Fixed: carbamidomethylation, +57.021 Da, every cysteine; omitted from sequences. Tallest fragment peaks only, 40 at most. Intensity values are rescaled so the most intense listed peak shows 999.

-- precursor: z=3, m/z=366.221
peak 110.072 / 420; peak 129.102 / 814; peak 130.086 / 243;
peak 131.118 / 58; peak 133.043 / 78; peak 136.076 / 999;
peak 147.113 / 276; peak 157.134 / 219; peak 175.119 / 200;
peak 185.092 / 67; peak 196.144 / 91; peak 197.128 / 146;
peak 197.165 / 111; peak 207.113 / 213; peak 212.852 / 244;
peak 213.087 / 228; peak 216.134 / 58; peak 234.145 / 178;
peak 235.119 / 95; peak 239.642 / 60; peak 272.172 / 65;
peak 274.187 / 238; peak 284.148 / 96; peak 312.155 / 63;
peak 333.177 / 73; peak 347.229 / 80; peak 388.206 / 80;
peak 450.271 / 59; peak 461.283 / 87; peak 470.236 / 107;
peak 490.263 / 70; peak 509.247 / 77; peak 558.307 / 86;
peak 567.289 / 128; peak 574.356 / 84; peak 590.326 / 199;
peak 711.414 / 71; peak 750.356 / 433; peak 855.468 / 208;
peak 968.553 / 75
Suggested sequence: KIGSHNLLSK (confident, 99%)
PTMs: none | Molecular formula: C48H85N15O14 | Monoisotopic mass: 1095.6400 Da | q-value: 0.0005 | Measured neutral mass: 1095.641 Da
Fragment ions: 129.102 is y1-H2O, 110.072 is immonium H, 147.113 is y1, 130.086 is y1-NH3, 855.468 is y8, 234.145 is y2, 574.356 is y5, 347.229 is y3, 968.553 is y9, 711.414 is y6, 216.134 is y2-H2O

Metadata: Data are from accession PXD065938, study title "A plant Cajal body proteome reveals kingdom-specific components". Derived from Nicotiana benthamiana. Conditions of this sample: material: leaf; extract: streptavidin-enriched biotinylated proteins; treatment: biotin labelling; method: Q Exactive HF, top7; pooled peak list. Proteolysis was carried out with trypsin. Fragment peaks have been charge-reduced to 1+ wherever their charge could be determined.